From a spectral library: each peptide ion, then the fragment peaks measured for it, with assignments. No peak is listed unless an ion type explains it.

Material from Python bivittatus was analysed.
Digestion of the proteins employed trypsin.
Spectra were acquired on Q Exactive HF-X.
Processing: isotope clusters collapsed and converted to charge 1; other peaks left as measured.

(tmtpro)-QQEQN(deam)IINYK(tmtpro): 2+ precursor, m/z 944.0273
305.214 29 intact tag
405.278 11 a1
433.273 54 b1
451.320 61 y1
533.336 5 a2
561.332 26 b2
614.383 39 y2
662.379 11 a3
690.374 43 b3
711.400 5 y3-NH3
728.426 64 y3
790.437 13 a4
818.433 47 b4
841.510 20 y4
916.437 7 b5-NH3
933.459 100 b5
937.570 4 y5-NH3
954.594 30 y5
1018.553 5 a6
1029.519 4 b6-NH3
1046.543 48 b6
1052.598 5 y6-NH3
1069.621 43 y6
1159.628 29 b7
1180.657 9 y7-NH3
1273.670 20 b8
1437.743 18 y9-NH3
P(correct): 0.99

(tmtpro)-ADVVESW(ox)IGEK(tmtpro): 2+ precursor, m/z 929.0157
305.214 20 intact tag
348.257 6 a1
376.252 22 b1
451.320 41 y1
491.279 56 b2
562.352 7 a3
580.362 11 y2
590.347 37 b3
637.384 51 y3
661.421 4 a4
689.416 34 b4
750.468 17 y4
790.463 3 a5
818.458 38 b5
877.495 4 a6
887.480 9 b6-H2O
905.490 30 b6
934.532 52 y5-H2O
952.543 6 y5
1021.564 3 y6-H2O
1039.575 19 y6
1079.569 3 a7
1089.553 8 b7-H2O
1107.564 22 b7
1150.607 4 y7-H2O
1168.617 14 y7
1192.648 2 a8
1202.635 2 b8-H2O
1220.648 13 b8
1267.686 8 y8
1277.667 5 b9
1366.755 9 y9
1406.713 9 b10
1481.782 5 y10
1857.026 100 precursor
P(correct): 0.90

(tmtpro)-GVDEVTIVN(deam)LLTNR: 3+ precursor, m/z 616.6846
158.092 2 y1-NH3
175.119 14 y1
183.113 7 int VT-H2O
185.165 3 int IV-CO
187.144 17 int TI-CO
201.123 4 int VT
211.108 2 int EV-H2O
213.160 2 int IV
215.103 3 int VD
215.139 7 int TI
216.098 2 int TN
229.118 3 int EV
245.077 8 int DE
272.135 6 y2-NH3
289.162 6 y2
305.214 2 intact tag
328.187 8 int IVN(deam)
362.236 4 b1
372.199 2 y3-H2O
373.183 6 y3-NH3
390.209 16 y3
429.236 3 int TIVN(deam)
433.309 2 a2
461.304 12 b2
486.266 4 y4-NH3
503.293 22 y4
576.332 38 b3
677.378 5 a4
687.370 2 b4-H2O
705.374 100 b4
731.404 54 y6
776.446 5 a5
804.442 26 b5
812.458 4 y7-H2O
830.473 60 y7
887.479 79 b6-H2O
905.489 42 b6
943.556 20 y8
1000.568 4 b7-H2O
1018.570 2 b7
1026.589 2 y9-H2O
1044.604 19 y9
1232.667 3 b9
P(correct): 0.99

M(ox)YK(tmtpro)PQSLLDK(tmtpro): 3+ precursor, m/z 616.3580
136.076 8 immonium Y
247.108 22 b2-CH4SO
283.111 32 a2
295.140 18 int PQS-H2O
305.215 100 intact tag
311.106 15 b2
313.151 36 int PQS
363.203 10 b3-H2O(2+)
426.234 10 int PQSL
451.320 85 y1
566.347 78 y2
679.410 32 b3-CH4SO
679.431 56 y3
743.408 94 b3
792.516 21 y4
879.547 38 y5
1104.660 24 y7
P(correct): 0.99